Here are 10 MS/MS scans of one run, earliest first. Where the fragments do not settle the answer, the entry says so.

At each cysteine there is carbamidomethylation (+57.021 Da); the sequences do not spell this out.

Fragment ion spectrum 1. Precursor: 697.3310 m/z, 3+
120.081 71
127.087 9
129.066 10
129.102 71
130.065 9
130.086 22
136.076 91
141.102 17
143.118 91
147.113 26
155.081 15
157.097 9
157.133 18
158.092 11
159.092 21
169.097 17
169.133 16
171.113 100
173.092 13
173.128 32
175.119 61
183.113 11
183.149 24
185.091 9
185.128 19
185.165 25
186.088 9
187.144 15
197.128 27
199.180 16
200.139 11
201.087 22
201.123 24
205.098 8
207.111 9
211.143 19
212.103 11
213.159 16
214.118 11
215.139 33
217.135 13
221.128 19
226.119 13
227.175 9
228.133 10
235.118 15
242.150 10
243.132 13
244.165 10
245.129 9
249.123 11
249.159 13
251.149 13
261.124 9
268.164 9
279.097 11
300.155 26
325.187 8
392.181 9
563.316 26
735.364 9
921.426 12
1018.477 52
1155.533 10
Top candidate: VAELYDMIHPGEGDTSTVR (highly likely)
Modified residues: none
Calculated mass: 2088.9786 Da
Mass error: -3.6 ppm
Matched intensity: 36%
Peak labels:
120.081 71 ?
127.087 9 ?
129.066 10 ?
129.102 71 ?
130.065 9 ?
130.086 22 ?
136.076 91 immonium Y
141.102 17 ?
143.118 91 a2+
147.113 26 ?
155.081 15 ?
157.097 9 ?
157.133 18 ?
158.092 11 y1-NH3+
159.092 21 ?
169.097 17 ?
169.133 16 ?
171.113 100 b2+
173.092 13 ?
173.128 32 ?
175.119 61 y1+
183.113 11 ?
183.149 24 ?
185.091 9 ?
185.128 19 ?
185.165 25 ?
186.088 9 ?
187.144 15 ?
197.128 27 ?
199.180 16 ?
200.139 11 ?
201.087 22 ?
201.123 24 ?
205.098 8 ?
207.111 9 ?
211.143 19 ?
212.103 11 ?
213.159 16 ?
214.118 11 ?
215.139 33 ?
217.135 13 ?
221.128 19 ?
226.119 13 ?
227.175 9 ?
228.133 10 ?
235.118 15 ?
242.150 10 ?
243.132 13 ?
244.165 10 ?
245.129 9 ?
249.123 11 ?
249.159 13 ?
251.149 13 ?
261.124 9 ?
268.164 9 ?
279.097 11 ?
300.155 26 b3+
325.187 8 ?
392.181 9 int LYD
563.316 26 y5+
735.364 9 y7+
921.426 12 y9+
1018.477 52 y10+
1155.533 10 y11+

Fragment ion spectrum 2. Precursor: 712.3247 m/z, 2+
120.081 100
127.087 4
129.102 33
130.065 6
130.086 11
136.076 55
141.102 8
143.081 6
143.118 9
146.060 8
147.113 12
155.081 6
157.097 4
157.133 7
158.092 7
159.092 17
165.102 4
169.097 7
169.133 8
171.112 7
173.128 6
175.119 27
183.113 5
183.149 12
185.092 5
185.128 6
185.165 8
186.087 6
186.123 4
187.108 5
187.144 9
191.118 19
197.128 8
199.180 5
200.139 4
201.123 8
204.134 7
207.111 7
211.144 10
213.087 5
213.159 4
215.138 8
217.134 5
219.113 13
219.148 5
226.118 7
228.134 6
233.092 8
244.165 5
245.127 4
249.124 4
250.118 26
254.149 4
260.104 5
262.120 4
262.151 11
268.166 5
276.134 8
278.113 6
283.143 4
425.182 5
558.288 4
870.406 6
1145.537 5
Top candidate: NYFQNAFFESR via the M+1 peak (about even)
Peak labels:
120.081 100 immonium F
127.087 4 ?
129.102 33 ?
130.065 6 ?
130.086 11 ?
136.076 55 immonium Y
141.102 8 ?
143.081 6 ?
143.118 9 ?
146.060 8 ?
147.113 12 ?
155.081 6 ?
157.097 4 ?
157.133 7 ?
158.092 7 y1-NH3+
159.092 17 ?
165.102 4 ?
169.097 7 ?
169.133 8 ?
171.112 7 ?
173.128 6 ?
175.119 27 y1+
183.113 5 ?
183.149 12 ?
185.092 5 ?
185.128 6 ?
185.165 8 ?
186.087 6 ?
186.123 4 ?
187.108 5 ?
187.144 9 ?
191.118 19 ?
197.128 8 ?
199.180 5 ?
200.139 4 ?
201.123 8 ?
204.134 7 ?
207.111 7 ?
211.144 10 ?
213.087 5 ?
213.159 4 ?
215.138 8 ?
217.134 5 ?
219.113 13 ?
219.148 5 ?
226.118 7 ?
228.134 6 ?
233.092 8 ?
244.165 5 ?
245.127 4 y2-NH3+
249.124 4 ?
250.118 26 a2+
254.149 4 ?
260.104 5 b2-H2O+
262.120 4 ?
262.151 11 y2+
268.166 5 ?
276.134 8 ?
278.113 6 b2+
283.143 4 ?
425.182 5 b3+
558.288 4 ?
870.406 6 y7+
1145.537 5 y9+

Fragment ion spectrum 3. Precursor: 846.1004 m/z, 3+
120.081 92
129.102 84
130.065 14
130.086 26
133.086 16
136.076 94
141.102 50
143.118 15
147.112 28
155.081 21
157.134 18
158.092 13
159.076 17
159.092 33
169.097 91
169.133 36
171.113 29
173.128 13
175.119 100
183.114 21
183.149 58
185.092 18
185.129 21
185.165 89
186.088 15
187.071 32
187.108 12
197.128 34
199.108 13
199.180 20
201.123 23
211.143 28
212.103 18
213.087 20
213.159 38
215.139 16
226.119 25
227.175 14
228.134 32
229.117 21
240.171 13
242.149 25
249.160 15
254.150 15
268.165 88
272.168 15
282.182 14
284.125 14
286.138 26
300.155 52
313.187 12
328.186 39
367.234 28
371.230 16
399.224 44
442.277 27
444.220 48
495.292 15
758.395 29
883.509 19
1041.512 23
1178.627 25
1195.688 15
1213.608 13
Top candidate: VIDALQATDANPIATPADWKPGDR via the M+1 peak (highly likely)
Modified residues: none
Calculated mass: 2534.2765 Da
Matched intensity: 28%
Peak labels:
120.081 92 ?
129.102 84 ?
130.065 14 ?
130.086 26 ?
133.086 16 ?
136.076 94 ?
141.102 50 ?
143.118 15 ?
147.112 28 ?
155.081 21 ?
157.134 18 ?
158.092 13 y1-NH3+
159.076 17 ?
159.092 33 immonium W
169.097 91 ?
169.133 36 ?
171.113 29 ?
173.128 13 ?
175.119 100 y1+
183.114 21 ?
183.149 58 ?
185.092 18 ?
185.129 21 ?
185.165 89 a2+
186.088 15 ?
187.071 32 ?
187.108 12 ?
197.128 34 ?
199.108 13 ?
199.180 20 ?
201.123 23 ?
211.143 28 ?
212.103 18 ?
213.087 20 ?
213.159 38 b2+
215.139 16 ?
226.119 25 ?
227.175 14 ?
228.134 32 ?
229.117 21 ?
240.171 13 ?
242.149 25 ?
249.160 15 ?
254.150 15 ?
268.165 88 ?
272.168 15 ?
282.182 14 int PIA
284.125 14 int PAD
286.138 26 ?
300.155 52 int IDA
313.187 12 int ALQ
328.186 39 b3+
367.234 28 ?
371.230 16 a4+
399.224 44 b4+
442.277 27 ?
444.220 48 y4+
495.292 15 ?
758.395 29 y6+
883.509 19 ?
1041.512 23 y9+
1178.627 25 ?
1195.688 15 ?
1213.608 13 ?

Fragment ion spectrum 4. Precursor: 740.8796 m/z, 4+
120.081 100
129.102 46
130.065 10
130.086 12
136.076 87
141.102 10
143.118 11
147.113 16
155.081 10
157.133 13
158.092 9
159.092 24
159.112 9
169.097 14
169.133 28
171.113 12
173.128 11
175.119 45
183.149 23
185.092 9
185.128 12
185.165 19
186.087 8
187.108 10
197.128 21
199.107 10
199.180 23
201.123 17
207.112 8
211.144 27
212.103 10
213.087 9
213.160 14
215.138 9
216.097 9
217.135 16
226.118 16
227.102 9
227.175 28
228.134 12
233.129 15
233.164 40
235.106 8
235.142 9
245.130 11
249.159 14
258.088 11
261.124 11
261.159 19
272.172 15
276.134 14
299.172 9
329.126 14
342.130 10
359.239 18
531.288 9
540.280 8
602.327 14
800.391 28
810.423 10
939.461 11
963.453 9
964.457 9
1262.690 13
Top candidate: IFQPCAVDKPEDPVTPLIEAHAGDALR via the M+1 peak (highly likely)
Modified residues: only the fixed ones
Calculated mass: 2958.4909 Da
Matched intensity: 28%
Peak labels:
120.081 100 immonium F
129.102 46 ?
130.065 10 ?
130.086 12 ?
136.076 87 ?
141.102 10 ?
143.118 11 ?
147.113 16 ?
155.081 10 ?
157.133 13 ?
158.092 9 y1-NH3+
159.092 24 ?
159.112 9 ?
169.097 14 ?
169.133 28 ?
171.113 12 ?
173.128 11 ?
175.119 45 y1+
183.149 23 ?
185.092 9 ?
185.128 12 ?
185.165 19 ?
186.087 8 ?
187.108 10 ?
197.128 21 ?
199.107 10 ?
199.180 23 ?
201.123 17 ?
207.112 8 ?
211.144 27 ?
212.103 10 ?
213.087 9 ?
213.160 14 ?
215.138 9 ?
216.097 9 ?
217.135 16 ?
226.118 16 ?
227.102 9 ?
227.175 28 ?
228.134 12 ?
233.129 15 ?
233.164 40 a2+
235.106 8 ?
235.142 9 ?
245.130 11 ?
249.159 14 ?
258.088 11 ?
261.124 11 ?
261.159 19 b2+
272.172 15 ?
276.134 14 ?
299.172 9 ?
329.126 14 int PCA
342.130 10 int PED
359.239 18 y3+
531.288 9 y5+
540.280 8 ?
602.327 14 y6+
800.391 28 ?
810.423 10 y8+
939.461 11 y9+
963.453 9 ?
964.457 9 ?
1262.690 13 y12+

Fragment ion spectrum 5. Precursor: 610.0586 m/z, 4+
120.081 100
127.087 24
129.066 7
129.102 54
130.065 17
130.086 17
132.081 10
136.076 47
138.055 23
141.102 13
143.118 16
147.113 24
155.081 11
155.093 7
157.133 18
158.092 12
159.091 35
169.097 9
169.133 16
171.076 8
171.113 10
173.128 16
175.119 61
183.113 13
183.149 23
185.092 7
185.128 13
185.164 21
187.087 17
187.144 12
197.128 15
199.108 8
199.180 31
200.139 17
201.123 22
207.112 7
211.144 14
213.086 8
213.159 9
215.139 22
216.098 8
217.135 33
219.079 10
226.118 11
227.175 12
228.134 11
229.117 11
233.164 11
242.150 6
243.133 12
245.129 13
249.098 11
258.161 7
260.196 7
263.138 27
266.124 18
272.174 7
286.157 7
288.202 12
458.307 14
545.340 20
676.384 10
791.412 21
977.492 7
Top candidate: HQAIVGNIGHFDNEIDMSGLLR via the M+1 peak (highly likely)
Modified residues: none
Calculated mass: 2435.2016 Da
Matched intensity: 25%
Peak labels:
120.081 100 immonium F
127.087 24 ?
129.066 7 ?
129.102 54 ?
130.065 17 ?
130.086 17 ?
132.081 10 ?
136.076 47 ?
138.055 23 ?
141.102 13 ?
143.118 16 ?
147.113 24 ?
155.081 11 ?
155.093 7 ?
157.133 18 ?
158.092 12 y1-NH3+
159.091 35 ?
169.097 9 ?
169.133 16 ?
171.076 8 ?
171.113 10 ?
173.128 16 ?
175.119 61 y1+
183.113 13 ?
183.149 23 ?
185.092 7 ?
185.128 13 ?
185.164 21 ?
187.087 17 ?
187.144 12 ?
197.128 15 ?
199.108 8 ?
199.180 31 ?
200.139 17 ?
201.123 22 ?
207.112 7 ?
211.144 14 ?
213.086 8 ?
213.159 9 ?
215.139 22 ?
216.098 8 ?
217.135 33 ?
219.079 10 ?
226.118 11 ?
227.175 12 ?
228.134 11 ?
229.117 11 ?
233.164 11 ?
242.150 6 ?
243.133 12 ?
245.129 13 ?
249.098 11 b2-NH3+
258.161 7 ?
260.196 7 ?
263.138 27 ?
266.124 18 b2+
272.174 7 ?
286.157 7 ?
288.202 12 y2+
458.307 14 y4+
545.340 20 y5+
676.384 10 y6+
791.412 21 y7+
977.492 7 ?

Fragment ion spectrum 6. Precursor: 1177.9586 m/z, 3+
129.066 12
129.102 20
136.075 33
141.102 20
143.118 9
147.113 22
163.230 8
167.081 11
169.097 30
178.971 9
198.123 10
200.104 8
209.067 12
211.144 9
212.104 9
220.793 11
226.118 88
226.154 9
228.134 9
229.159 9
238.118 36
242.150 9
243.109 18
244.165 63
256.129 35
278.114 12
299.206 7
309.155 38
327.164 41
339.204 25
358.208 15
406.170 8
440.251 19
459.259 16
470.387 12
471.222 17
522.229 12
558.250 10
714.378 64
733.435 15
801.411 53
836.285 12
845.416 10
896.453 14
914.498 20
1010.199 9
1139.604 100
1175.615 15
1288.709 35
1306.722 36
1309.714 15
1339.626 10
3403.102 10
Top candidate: VAGVVGHLNSGTTIPASAIYNQAGLPQISPSATNPK via the M+1 peak (highly likely); else VAGVVGHLNSGTTIPASAIYN[Deamidated]QAGLPQISPSATNPK (less likely)
Modified residues: none
Calculated mass: 3529.8529 Da
Matched intensity: 82%
Peak labels (first sequence):
129.066 12 int AG
129.102 20 y1-H2O+
136.075 33 immonium Y
141.102 20 int PA-CO
143.118 9 a2+
147.113 22 y1+
163.230 8 ?
167.081 11 ?
169.097 30 int PA
178.971 9 ?
198.123 10 int PQ-CO
200.104 8 int QA
209.067 12 ?
211.144 9 int IP
212.104 9 int NP
220.793 11 ?
226.118 88 int PQ
226.154 9 y2-H2O+
228.134 9 b3+
229.159 9 ?
238.118 36 int PAS-H2O
242.150 9 int QI
243.109 18 int NQ
244.165 63 y2+
256.129 35 int PAS
278.114 12 int YN
299.206 7 ?
309.155 38 ?
327.164 41 int PASA
339.204 25 int LPQ
358.208 15 y3+
406.170 8 int YNQ
440.251 19 int PASAI
459.259 16 y4+
470.387 12 ?
471.222 17 int PSATN
522.229 12 ?
558.250 10 ?
714.378 64 y7+
733.435 15 b8+
801.411 53 y8+
836.285 12 ?
845.416 10 ?
896.453 14 ?
914.498 20 y9+
1010.199 9 ?
1139.604 100 y11+
1175.615 15 b13-H2O+
1288.709 35 b14-H2O+
1306.722 36 b14+
1309.714 15 y13+
1339.626 10 ?
3403.102 10 ?

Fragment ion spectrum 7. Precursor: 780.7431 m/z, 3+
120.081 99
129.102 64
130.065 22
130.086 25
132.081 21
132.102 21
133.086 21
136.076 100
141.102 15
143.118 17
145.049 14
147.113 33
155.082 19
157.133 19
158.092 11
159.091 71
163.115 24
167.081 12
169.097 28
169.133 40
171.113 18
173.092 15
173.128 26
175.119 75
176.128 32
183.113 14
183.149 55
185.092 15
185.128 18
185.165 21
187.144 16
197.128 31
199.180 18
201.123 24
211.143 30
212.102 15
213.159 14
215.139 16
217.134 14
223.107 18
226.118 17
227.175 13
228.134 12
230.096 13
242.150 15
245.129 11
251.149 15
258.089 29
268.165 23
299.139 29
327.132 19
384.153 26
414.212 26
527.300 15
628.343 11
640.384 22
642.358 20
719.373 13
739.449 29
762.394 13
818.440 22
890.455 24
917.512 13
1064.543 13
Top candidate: YIHILVPCPLGWGAASQDTIK via the M+1 peak (more likely than not)
Peak labels:
120.081 99 ?
129.102 64 y1-H2O+
130.065 22 ?
130.086 25 y1-NH3+
132.081 21 ?
132.102 21 ?
133.086 21 ?
136.076 100 immonium Y
141.102 15 ?
143.118 17 ?
145.049 14 ?
147.113 33 y1+
155.082 19 ?
157.133 19 ?
158.092 11 ?
159.091 71 immonium W
163.115 24 ?
167.081 12 ?
169.097 28 ?
169.133 40 ?
171.113 18 ?
173.092 15 ?
173.128 26 ?
175.119 75 ?
176.128 32 ?
183.113 14 ?
183.149 55 ?
185.092 15 ?
185.128 18 ?
185.165 21 ?
187.144 16 ?
197.128 31 ?
199.180 18 ?
201.123 24 ?
211.143 30 ?
212.102 15 ?
213.159 14 ?
215.139 16 ?
217.134 14 ?
223.107 18 ?
226.118 17 ?
227.175 13 ?
228.134 12 ?
230.096 13 ?
242.150 15 ?
245.129 11 ?
251.149 15 ?
258.089 29 ?
268.165 23 int PLG
299.139 29 ?
327.132 19 ?
384.153 26 ?
414.212 26 b3+
527.300 15 b4+
628.343 11 ?
640.384 22 b5+
642.358 20 ?
719.373 13 ?
739.449 29 b6+
762.394 13 y7+
818.440 22 ?
890.455 24 y9+
917.512 13 ?
1064.543 13 ?

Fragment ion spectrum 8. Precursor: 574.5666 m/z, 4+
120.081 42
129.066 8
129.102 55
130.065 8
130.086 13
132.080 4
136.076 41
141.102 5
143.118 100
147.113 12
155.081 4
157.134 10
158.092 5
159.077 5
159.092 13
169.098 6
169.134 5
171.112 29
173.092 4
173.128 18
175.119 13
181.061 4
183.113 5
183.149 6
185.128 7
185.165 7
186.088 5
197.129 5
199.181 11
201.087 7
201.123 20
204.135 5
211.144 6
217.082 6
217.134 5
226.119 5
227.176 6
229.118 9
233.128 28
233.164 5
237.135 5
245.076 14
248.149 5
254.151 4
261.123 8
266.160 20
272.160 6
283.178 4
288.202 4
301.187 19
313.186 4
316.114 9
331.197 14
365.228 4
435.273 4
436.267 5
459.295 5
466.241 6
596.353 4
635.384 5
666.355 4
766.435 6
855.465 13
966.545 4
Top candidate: AVPYKDLLDEAISLAEHKPGK via the M+1 peak (more likely than not)
Peak labels:
120.081 42 ?
129.066 8 ?
129.102 55 y1-H2O+
130.065 8 ?
130.086 13 y1-NH3+
132.080 4 ?
136.076 41 immonium Y
141.102 5 ?
143.118 100 a2+
147.113 12 y1+
155.081 4 ?
157.134 10 ?
158.092 5 ?
159.077 5 ?
159.092 13 ?
169.098 6 ?
169.134 5 ?
171.112 29 b2+
173.092 4 ?
173.128 18 ?
175.119 13 ?
181.061 4 ?
183.113 5 ?
183.149 6 ?
185.128 7 ?
185.165 7 ?
186.088 5 ?
197.129 5 ?
199.181 11 ?
201.087 7 ?
201.123 20 ?
204.135 5 y2+
211.144 6 ?
217.082 6 ?
217.134 5 ?
226.119 5 ?
227.176 6 ?
229.118 9 ?
233.128 28 ?
233.164 5 ?
237.135 5 ?
245.076 14 ?
248.149 5 ?
254.151 4 int AIS-H2O
261.123 8 ?
266.160 20 ?
272.160 6 int AIS
283.178 4 y3-H2O+
288.202 4 ?
301.187 19 y3+
313.186 4 ?
316.114 9 int DEA
331.197 14 ?
365.228 4 ?
435.273 4 ?
436.267 5 ?
459.295 5 ?
466.241 6 int AEHK
596.353 4 ?
635.384 5 ?
666.355 4 ?
766.435 6 ?
855.465 13 ?
966.545 4 y9+

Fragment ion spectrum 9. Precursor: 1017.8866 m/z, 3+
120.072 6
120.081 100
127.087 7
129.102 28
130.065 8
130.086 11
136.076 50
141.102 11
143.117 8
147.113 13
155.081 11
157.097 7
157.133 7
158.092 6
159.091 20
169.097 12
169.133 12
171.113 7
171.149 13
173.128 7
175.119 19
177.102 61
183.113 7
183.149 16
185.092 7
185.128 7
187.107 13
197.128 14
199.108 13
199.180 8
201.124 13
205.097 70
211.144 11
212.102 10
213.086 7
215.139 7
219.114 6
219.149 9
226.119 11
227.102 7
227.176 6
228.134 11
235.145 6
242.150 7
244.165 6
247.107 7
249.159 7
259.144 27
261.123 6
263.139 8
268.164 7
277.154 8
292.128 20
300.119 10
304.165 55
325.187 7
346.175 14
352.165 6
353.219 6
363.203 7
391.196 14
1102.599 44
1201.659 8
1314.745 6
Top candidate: GFVVSPSDSLAVIAANHALVPGYAAGLAGVAR via the M+1 peak (about even)
Peak labels:
120.072 6 ?
120.081 100 immonium F
127.087 7 int PG-CO
129.102 28 int GV-CO
130.065 8 ?
130.086 11 ?
136.076 50 immonium Y
141.102 11 ?
143.117 8 int AV-CO
147.113 13 ?
155.081 11 int PG
157.097 7 int GV
157.133 7 int LA-CO
158.092 6 y1-NH3+
159.091 20 ?
169.097 12 int VS-H2O
169.133 12 int VP-CO
171.113 7 int AV
171.149 13 ?
173.128 7 int SL-CO
175.119 19 y1+
177.102 61 a2+
183.113 7 int SL-H2O
183.149 16 ?
185.092 7 int SP
185.128 7 int LA
187.107 13 int VS
197.128 14 int VP
199.108 13 ?
199.180 8 ?
201.124 13 int SL
205.097 70 b2+
211.144 11 ?
212.102 10 ?
213.086 7 ?
215.139 7 ?
219.114 6 ?
219.149 9 ?
226.119 11 ?
227.102 7 ?
227.176 6 ?
228.134 11 int AGV
235.145 6 ?
242.150 7 int AGL
244.165 6 ?
247.107 7 ?
249.159 7 ?
259.144 27 ?
261.123 6 ?
263.139 8 ?
268.164 7 ?
277.154 8 ?
292.128 20 int GYA
300.119 10 int PSD
304.165 55 b3+
325.187 7 ?
346.175 14 ?
352.165 6 ?
353.219 6 ?
363.203 7 ?
391.196 14 ?
1102.599 44 y12+
1201.659 8 y13+
1314.745 6 y14+

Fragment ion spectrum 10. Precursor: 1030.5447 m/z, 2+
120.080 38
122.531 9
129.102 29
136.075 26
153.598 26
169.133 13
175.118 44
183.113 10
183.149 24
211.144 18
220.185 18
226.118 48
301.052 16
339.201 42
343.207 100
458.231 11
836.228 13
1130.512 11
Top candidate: LPQIYELAEQFLGVDPAR via the M+1 peak (about even)
Peak labels:
120.080 38 immonium F
122.531 9 ?
129.102 29 ?
136.075 26 immonium Y
153.598 26 ?
169.133 13 ?
175.118 44 y1+
183.113 10 ?
183.149 24 a2+
211.144 18 b2+
220.185 18 ?
226.118 48 int PQ
301.052 16 ?
339.201 42 b3+
343.207 100 y3+
458.231 11 y4+
836.228 13 ?
1130.512 11 ?

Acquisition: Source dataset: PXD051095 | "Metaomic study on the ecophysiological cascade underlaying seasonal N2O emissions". Sample details: organism: wastewater treatment plant microbial community; extract: total protein, tryptic peptides. Enzyme used for proteolysis: trypsin. Acquisition details: instrument Q Exactive Plus, fragmentation HCD.